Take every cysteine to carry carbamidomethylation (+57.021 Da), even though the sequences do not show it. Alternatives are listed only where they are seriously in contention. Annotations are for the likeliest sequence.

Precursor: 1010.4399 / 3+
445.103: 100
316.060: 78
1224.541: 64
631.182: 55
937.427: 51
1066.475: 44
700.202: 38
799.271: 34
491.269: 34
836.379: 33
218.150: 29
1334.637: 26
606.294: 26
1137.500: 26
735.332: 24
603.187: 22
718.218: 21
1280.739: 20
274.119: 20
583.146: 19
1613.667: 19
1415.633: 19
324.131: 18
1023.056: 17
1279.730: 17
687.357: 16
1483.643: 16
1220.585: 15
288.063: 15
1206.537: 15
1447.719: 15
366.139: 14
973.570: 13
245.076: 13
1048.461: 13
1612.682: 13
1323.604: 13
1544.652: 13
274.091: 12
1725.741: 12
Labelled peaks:
1224.541,y11
937.427,y8
1066.475,y9
491.269,y4
836.379,y7
218.150,y2
606.294,y5
1137.500,y10
735.332,y6
1483.643,y13
1206.537,y11-H2O
1048.461,y9-H2O
1612.682,y14
1323.604,y12
1725.741,y15
Best hit: [Acetyl]-CDEWSVNSVGKIECVSAETTEDCIAK (highly likely)
PTMs: acetylation on the N-terminus
Formula: C124H197N33O49S3
Monoisotopic mass: 3028.3100 Da
Error: -4.0 ppm
Backbone bonds with an ion: 13 of 25
From protein: Serotransferrin (TF, P02787)
Protein positions: 374-399
Protein's organism: Homo sapiens
Measured neutral mass: 3028.298 Da
Order taken from the database: C1-K11, C23-I24, A25-K26

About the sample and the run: The specimen is from Homo sapiens. Sample conditions: strain: primary adipose-derived stem cells; medium: StemPro E8 serum- and albumin-free medium; time: 24 h preconditioning; method: nanoUPLC C18 reversed phase, Q Exactive Plus, positive mode, label-free. The digestion used trypsin. Method used for fragmentation: HCD.